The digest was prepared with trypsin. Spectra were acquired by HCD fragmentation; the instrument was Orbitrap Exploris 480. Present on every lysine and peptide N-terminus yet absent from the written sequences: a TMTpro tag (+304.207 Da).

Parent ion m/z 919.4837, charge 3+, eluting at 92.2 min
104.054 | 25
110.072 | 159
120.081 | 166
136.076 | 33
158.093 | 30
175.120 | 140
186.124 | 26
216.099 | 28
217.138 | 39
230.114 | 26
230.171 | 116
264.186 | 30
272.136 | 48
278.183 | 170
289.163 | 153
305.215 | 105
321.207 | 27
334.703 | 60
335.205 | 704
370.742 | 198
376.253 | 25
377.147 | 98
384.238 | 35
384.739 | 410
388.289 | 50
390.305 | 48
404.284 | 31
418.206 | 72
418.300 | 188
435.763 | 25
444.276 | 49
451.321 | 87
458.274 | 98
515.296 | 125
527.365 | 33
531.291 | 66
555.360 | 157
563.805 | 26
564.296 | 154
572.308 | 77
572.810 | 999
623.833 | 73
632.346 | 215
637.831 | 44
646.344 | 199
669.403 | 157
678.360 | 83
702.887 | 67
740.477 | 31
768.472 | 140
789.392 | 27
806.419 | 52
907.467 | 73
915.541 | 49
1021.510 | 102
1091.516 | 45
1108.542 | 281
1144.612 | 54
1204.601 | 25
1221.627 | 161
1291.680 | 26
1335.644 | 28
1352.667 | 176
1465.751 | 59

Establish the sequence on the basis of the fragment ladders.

Precursor m/z 919.4837 at 3+ works out to 2755.429 Da neutral mass.

y ladder, starting at 19.018 for water plus a proton, read from the C-terminus:
y1 175.120: +156.102 = R
y2 289.163: +114.043 = N
y3 418.206: +129.043 = E
y4 531.291: +113.085 = L/I
y5 678.360: +147.069 = F
y6 806.419: +128.059 = Q
y7 907.467: +101.048 = T
y8 1021.510: +114.043 = N
y9 1108.542: +87.032 = S
y10 1221.627: +113.085 = L/I
y11 1352.667: +131.040 = M
y12 1465.751: +113.084 = L/I
Step from the last y ion to MH+: 1290.69 = a gap of unknown composition

Beginning at a proton (1.007), read the b ions from the N-terminus:
b1 418.300: +417.293 = L/I with the terminal +304.21
b2 555.360: +137.060 = H
b3 669.403: +114.043 = N
b4 768.472: +99.069 = V
b5 915.541: +147.069 = F
b7 1144.612: +229.071 = possibly D + N
b8 1291.680: +147.068 = F

These steps get as far as LHNVF<gap 229.071>FLMLSNTQFLENR, leaving the gaps open. L is written for L/I.

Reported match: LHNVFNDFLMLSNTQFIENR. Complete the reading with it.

ND accounts for the 229.071 gap (calc. 229.070).
Its calculated mass is 2755.408 Da, and the precursor gives 2755.429.

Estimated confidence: almost certain
Peak identities: y1 at 175.120, y2 at 289.163, y3 at 418.206, y4 at 531.291, y5 at 678.360, y6 at 806.419, y7 at 907.467, y8 at 1021.510, y9 at 1108.542, y10 at 1221.627, y11 at 1352.667, y12 at 1465.751, b1 at 418.300, b2 at 555.360, b2++ at 278.183, b3 at 669.403, b3++ at 335.205, b4 at 768.472, b4++ at 384.739, b5 at 915.541, b5++ at 458.274, b6++ at 515.296, b7 at 1144.612, b7++ at 572.810, b8 at 1291.680, b8++ at 646.344, b9++ at 702.887, y1-NH3 at 158.093, y2-NH3 at 272.136, y6-NH3 at 789.392, y9-NH3 at 1091.516, y10-NH3 at 1204.601, y11-NH3 at 1335.644, b7-H2O++ at 563.805, b7-NH3++ at 564.296, b8-NH3++ at 637.831, a1 at 390.305, a2 at 527.365, a4 at 740.477, NT internal at 216.099, TQ internal at 230.114, FND internal at 377.147, M immonium at 104.054, H immonium at 110.072, F immonium at 120.081, intact tag at 305.215